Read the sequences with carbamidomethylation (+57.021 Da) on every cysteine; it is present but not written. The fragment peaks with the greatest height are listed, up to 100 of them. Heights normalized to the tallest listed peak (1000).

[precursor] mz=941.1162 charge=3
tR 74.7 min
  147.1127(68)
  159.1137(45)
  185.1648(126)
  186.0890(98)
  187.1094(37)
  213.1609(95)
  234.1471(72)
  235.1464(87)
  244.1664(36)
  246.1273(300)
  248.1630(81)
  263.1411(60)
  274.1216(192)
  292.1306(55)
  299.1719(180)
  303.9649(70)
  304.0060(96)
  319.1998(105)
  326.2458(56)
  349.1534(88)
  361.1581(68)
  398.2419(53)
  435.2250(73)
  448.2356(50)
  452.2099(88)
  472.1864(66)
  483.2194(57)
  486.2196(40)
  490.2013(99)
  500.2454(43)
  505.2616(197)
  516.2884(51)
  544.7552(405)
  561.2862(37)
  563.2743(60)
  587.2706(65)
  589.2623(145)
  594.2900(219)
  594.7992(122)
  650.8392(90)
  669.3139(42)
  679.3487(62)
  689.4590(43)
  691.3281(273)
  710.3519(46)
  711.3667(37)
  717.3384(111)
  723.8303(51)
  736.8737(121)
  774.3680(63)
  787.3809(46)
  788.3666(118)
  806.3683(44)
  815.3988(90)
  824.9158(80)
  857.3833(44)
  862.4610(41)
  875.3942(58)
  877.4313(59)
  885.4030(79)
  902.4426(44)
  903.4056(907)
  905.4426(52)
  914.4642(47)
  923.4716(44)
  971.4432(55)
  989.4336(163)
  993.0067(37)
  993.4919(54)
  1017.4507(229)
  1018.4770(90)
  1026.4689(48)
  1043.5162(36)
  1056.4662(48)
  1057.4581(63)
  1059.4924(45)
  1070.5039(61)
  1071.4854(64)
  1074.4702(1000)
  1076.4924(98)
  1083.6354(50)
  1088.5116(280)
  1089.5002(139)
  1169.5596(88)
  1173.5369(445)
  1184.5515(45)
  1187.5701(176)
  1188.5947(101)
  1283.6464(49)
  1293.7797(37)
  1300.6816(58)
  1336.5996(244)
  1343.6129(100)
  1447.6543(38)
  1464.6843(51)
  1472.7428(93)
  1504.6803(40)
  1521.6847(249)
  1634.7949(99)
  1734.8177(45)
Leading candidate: CISEVQASNVVLGQYVGNPDGEGEATK
Confidence: confident
Next best: none
Modifications: only the fixed ones; Mass error: +1.1 ppm; Protein match: Glucose-6-phosphate 1-dehydrogenase (G6PD, A0AAA9SCJ6); Location: 364-390; Taxon: Bos taurus; Order not shown by the fragments: C1-I2, Q6-A7, G21-E22
Ions assigned: 147.1127 y1, 248.1630 y2, 319.1998 y3, 448.2356 y4, 505.2616 y5, 691.3281 y7, 806.3683 y8, 903.4056 y9, 452.2099 y9++, 1017.4507 y10, 1074.4702 y11, 1173.5369 y12, 587.2706 y12++, 1336.5996 y13, 1464.6843 y14, 1521.6847 y15, 1634.7949 y16, 274.1216 b2, 361.1581 b3, 490.2013 b4, 589.2623 b5, 788.3666 b7, 875.3942 b8, 989.4336 b9, 1088.5116 b10, 1187.5701 b11, 1300.6816 b12, 885.4030 y9-H2O, 1056.4662 y11-H2O, 1057.4581 y11-NH3, 1447.6543 y14-NH3, 723.8303 y14-H2O++, 1504.6803 y15-NH3, 472.1864 b4-H2O, 857.3833 b8-H2O, 971.4432 b9-H2O, 1070.5039 b10-H2O, 1071.4854 b10-NH3, 1169.5596 b11-H2O, 1283.6464 b12-NH3, 246.1273 a2, 185.1648 internal VL-CO, 186.0890 internal GQ, 213.1609 internal VL, 235.1464 internal YV-CO, 263.1411 internal YV, 292.1306 internal QY, 299.1719 internal VQA, 349.1534 internal GQY, 398.2419 internal VLGQ

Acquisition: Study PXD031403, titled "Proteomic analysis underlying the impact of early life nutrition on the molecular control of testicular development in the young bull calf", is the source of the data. The sample under study is from Bos taurus. The protease used was trypsin. Fragmentation by HCD; spectra measured on Q Exactive.